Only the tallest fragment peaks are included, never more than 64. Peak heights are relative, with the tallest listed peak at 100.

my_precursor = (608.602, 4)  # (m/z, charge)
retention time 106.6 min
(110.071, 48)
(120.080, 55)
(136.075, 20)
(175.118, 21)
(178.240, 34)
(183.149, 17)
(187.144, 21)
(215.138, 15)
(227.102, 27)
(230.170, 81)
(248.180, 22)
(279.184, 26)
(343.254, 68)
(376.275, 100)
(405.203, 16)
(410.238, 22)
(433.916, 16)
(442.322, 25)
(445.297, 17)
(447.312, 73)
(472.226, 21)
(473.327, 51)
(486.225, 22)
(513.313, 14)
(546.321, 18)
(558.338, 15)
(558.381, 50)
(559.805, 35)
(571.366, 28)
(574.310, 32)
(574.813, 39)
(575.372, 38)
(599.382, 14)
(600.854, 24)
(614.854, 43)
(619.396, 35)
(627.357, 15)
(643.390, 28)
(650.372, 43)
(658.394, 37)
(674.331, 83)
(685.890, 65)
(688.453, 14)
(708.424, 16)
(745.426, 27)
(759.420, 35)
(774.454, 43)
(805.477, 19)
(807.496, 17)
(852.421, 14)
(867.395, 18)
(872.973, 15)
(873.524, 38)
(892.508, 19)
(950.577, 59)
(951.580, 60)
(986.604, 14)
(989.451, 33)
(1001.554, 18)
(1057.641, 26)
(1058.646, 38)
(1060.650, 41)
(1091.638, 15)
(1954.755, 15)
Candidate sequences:
1. [TMT6plex]-LIDHVVQGHAAFPELQAK[TMT6plex] (0.99)
PTMs: a TMT 6/10/11-plex tag on the N-terminus and a TMT 6/10/11-plex tag on K18 | Formula: C106[13C]8H181N27[15N]2O29 | Calculated monoisotopic mass: 2430.3789 Da | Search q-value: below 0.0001 | Organism: Felis catus | Order not fixed by the main ion series: I2-D3, V6-G8, P13-E14
Fragment assignments:
m/z 376.275: y1
m/z 447.312: y2
m/z 575.372: y3
m/z 688.453: y4
m/z 343.254: b1
m/z 571.366: b3
m/z 708.424: b4
m/z 807.496: b5
m/z 1091.638: b8
m/z 546.321: b8++
m/z 614.854: b9++
m/z 410.238: b9+++
m/z 650.372: b10++
m/z 433.916: b10+++
m/z 685.890: b11++
m/z 759.420: b12++
m/z 110.071: Imm-H
m/z 120.080: Imm-F
m/z 230.170: tag ion

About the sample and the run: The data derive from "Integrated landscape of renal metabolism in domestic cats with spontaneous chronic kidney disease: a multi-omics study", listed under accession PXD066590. The origin of the sample is Felis catus. Sample details: material: kidney cortex. For digestion, trypsin was used. Instrument for these spectra: Orbitrap Fusion Lumos.